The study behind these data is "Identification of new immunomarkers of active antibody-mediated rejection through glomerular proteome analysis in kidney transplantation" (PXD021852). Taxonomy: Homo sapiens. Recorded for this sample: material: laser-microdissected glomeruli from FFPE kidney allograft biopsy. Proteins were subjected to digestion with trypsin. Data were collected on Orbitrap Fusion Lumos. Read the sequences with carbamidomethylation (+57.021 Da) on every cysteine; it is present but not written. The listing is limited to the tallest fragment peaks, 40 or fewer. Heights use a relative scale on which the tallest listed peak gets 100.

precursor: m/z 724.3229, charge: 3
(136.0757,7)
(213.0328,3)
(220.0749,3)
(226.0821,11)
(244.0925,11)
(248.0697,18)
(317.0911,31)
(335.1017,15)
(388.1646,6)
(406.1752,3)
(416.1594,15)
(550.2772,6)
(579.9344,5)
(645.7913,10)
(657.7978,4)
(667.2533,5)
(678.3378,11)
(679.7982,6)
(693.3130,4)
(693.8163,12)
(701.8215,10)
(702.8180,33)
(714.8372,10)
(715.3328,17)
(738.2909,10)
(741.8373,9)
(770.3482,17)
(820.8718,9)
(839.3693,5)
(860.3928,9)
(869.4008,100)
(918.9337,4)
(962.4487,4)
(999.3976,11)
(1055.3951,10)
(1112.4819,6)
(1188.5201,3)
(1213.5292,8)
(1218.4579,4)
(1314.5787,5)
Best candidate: SCSVPTGPATTICSSDKSCR
Confidence: very strong
Modified residues: only the fixed ones; Elemental formula: C84H143N27O34S3; Bond coverage: 13 of 19; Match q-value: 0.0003; Organism: Homo sapiens; Measured neutral mass: 2169.947 Da; Residues whose order the peaks leave open: S1-C2, S14-D16, K17-R20
Annotation: y4 550.2772, y7 +SSD 839.3693, y8 +C 999.3976, y9 +I 1112.4819, y10 +T 1213.5292, y11 +T 1314.5787, y11 2+ 657.7978, y12 2+ +A 693.3130, y13 2+ +P 741.8373, y14 2+ +G 770.3482, y15 2+ +T 820.8718, y16 2+ +P 869.4008, y17 2+ +V 918.9337, y18 2+ +S 962.4487, b2 +SC 248.0697, b3 +S 335.1017, y16-H2O 2+ 860.3928, b3-H2O 317.0911, b4-H2O 416.1594, a2 220.0749